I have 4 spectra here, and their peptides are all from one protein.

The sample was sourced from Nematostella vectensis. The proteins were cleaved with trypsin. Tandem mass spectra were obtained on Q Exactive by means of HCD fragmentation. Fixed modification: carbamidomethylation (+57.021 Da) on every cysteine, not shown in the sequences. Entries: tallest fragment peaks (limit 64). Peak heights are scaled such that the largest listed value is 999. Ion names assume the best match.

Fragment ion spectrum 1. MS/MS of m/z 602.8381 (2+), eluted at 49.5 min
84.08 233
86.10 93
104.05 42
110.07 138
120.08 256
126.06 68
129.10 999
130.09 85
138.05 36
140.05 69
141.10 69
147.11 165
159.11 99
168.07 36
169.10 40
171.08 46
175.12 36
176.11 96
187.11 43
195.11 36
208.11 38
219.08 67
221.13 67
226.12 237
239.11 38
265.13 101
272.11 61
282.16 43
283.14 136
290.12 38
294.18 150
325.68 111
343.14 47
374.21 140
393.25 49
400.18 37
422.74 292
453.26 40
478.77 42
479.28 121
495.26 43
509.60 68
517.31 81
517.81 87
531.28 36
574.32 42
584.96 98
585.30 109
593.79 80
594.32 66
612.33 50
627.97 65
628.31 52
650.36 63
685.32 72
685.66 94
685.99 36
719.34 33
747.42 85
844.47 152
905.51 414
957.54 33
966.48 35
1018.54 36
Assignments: 147.11 is y1 +K; 294.18 is y2 +F; 393.25 is y3 +V; 905.51 is y8; 453.26 is y8++; 517.31 is y9++ +K; 129.10 is y1-H2O; 130.09 is y1-NH3; 282.16 is b3-H2O; 283.14 is b3-NH3; 594.32 is precursor-NH3++; 400.18 is PTNS internal; 612.33 is PTNSIV internal; 84.08 is Imm-K-NH3; 86.10 is Imm-L/I; 120.08 is Imm-F; 517.81 is y9++ isotope
Peptide: GNKPTNSIVFK (confident)

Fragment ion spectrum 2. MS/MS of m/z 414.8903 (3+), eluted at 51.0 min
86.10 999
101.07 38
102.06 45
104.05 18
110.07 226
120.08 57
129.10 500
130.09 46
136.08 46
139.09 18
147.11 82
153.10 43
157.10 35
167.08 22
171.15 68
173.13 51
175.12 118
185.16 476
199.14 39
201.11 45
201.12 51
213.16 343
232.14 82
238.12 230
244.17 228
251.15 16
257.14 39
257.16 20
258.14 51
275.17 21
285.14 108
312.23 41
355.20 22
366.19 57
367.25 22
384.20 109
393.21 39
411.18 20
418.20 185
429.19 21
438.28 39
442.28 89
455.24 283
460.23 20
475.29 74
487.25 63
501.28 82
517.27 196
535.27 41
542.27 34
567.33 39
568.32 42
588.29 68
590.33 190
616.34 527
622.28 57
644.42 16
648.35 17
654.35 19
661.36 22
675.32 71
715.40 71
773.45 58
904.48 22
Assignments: 147.11 is y1 +K; 244.17 is y2 +P; 487.25 is y4 +NE; 588.29 is y5 +T; 675.32 is y6 +S; 285.14 is b2 +HF; 384.20 is b3 +V; 455.24 is b4 +A; 568.32 is b5 +L; 129.10 is y1-H2O; 130.09 is y1-NH3; 355.20 is y3-H2O; 366.19 is b3-H2O; 257.14 is a2; 86.10 is Imm-L/I; 102.06 is Imm-E; 110.07 is Imm-H; 120.08 is Imm-F
Peptide: HFVALSTNEPK (probable)

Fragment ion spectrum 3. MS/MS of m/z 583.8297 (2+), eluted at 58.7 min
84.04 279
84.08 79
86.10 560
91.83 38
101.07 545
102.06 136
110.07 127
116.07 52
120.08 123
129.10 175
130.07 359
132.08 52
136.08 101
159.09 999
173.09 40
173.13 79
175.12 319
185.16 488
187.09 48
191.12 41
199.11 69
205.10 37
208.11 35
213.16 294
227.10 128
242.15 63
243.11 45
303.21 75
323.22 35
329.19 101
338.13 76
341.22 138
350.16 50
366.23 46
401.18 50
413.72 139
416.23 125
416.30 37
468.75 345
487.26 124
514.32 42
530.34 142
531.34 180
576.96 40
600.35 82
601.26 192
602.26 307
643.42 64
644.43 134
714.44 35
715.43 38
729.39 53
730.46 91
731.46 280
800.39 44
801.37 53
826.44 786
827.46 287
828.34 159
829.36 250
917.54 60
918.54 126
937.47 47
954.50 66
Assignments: 175.12 is y1 +R; 329.19 is y3 +PG; 416.23 is y4 +S; 487.26 is y5 +A; 600.35 is y6 +L; 729.39 is y7 +E; 826.44 is y8 +P; 413.72 is y8++; 954.50 is y9 +Q; 213.16 is b2 +VI; 341.22 is b3 +Q; 937.47 is y9-NH3; 468.75 is y9-H2O++; 185.16 is a2; 84.04 is Imm-E-H2O; 86.10 is Imm-L/I; 101.07 is Imm-Q; 102.06 is Imm-E
Peptide: VIQPELASPGR (confident)

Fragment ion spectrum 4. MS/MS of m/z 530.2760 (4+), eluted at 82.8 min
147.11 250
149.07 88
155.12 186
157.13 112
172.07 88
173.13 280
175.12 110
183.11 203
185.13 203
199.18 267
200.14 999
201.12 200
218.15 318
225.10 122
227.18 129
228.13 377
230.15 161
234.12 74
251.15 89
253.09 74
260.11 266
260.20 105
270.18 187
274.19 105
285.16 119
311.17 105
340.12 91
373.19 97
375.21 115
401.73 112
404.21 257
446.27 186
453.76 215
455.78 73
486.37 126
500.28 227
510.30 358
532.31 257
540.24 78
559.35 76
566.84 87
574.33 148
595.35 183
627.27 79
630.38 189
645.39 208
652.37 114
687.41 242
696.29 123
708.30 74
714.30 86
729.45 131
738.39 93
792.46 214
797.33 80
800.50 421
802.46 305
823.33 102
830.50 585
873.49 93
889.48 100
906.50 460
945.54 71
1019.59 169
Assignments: 147.11 is y1 +K; 218.15 is y2 +A; 404.21 is y4 +GE; 532.31 is y5 +K; 645.39 is y6 +I; 792.46 is y7 +F; 906.50 is y8 +N; 453.76 is y8++; 1019.59 is y9 +I; 510.30 is y9++; 566.84 is y10++ +L; 595.35 is y11++ +G; 652.37 is y12++ +N; 201.12 is b2 +VT; 540.24 is b5 +SHD; 627.27 is b6 +S; 714.30 is b7 +S; 200.14 is y2-H2O; 889.48 is y8-NH3; 183.11 is b2-H2O; 696.29 is b7-H2O; 173.13 is a2; 285.16 is NGL internal; 340.12 is SHD internal; 375.21 is INF internal
Peptide: VTSHDSSTNGLINFIKGEAK (confident)

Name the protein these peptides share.
Glucose-6-phosphate isomerase (NEMVEDRAFT_v1g189712, A7SGU1).

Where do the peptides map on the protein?
HFVALSTNEPK (242-252), GNKPTNSIVFK (472-482), VIQPELASPGR (526-536), VTSHDSSTNGLINFIKGEAK (537-556).

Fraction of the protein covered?
Sequence coverage is 10% (53 of 557 residues).